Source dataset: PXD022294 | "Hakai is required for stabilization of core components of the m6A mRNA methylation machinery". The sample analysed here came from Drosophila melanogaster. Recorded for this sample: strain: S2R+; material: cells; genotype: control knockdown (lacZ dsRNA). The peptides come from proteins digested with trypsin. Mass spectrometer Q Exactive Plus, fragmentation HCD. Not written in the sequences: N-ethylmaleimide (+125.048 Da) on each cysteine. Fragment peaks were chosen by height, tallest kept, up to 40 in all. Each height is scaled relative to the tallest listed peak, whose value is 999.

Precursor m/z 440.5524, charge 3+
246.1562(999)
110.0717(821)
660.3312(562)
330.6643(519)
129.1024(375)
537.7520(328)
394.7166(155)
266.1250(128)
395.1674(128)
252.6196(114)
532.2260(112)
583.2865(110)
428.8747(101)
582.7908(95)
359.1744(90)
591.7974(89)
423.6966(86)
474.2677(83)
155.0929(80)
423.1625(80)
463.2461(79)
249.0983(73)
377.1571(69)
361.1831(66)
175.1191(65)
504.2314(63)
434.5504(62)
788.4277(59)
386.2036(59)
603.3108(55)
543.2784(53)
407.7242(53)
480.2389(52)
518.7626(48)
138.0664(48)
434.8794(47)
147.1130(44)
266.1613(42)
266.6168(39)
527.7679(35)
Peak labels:
imm(H): 110.0717
y1: 175.1191
y2: 246.1562
b2-NH3: 249.0983
b2: 266.1250
int HK: 266.1613
b4++: 266.6168
b5++: 330.6643
b6++: 359.1744
y3: 361.1831
b3-H2O: 377.1571
y7-NH3++: 386.2036
y7++: 394.7166
b3: 395.1674
b7++: 423.6966
prec-H2O+++: 434.5504
prec-NH3+++: 434.8794
y8++: 463.2461
y4: 474.2677
b8++: 480.2389
a4: 504.2314
y9-H2O++: 518.7626
y9++: 527.7679
b4: 532.2260
b9++: 537.7520
y10-H2O++: 582.7908
y10-NH3++: 583.2865
y10++: 591.7974
y5: 603.3108
prec++: 660.3312
y7: 788.4277
Possible sequences:
  HQEHKGEIDAR (99%)
PTMs: none; Elemental formula: C54H86N20O19; Bonds covered: 10 of 10; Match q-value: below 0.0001; Protein: Spectrin alpha chain (alpha-Spec, P13395); Residues: 406-416; Protein's organism: Drosophila melanogaster; Neutral mass: 1318.635 Da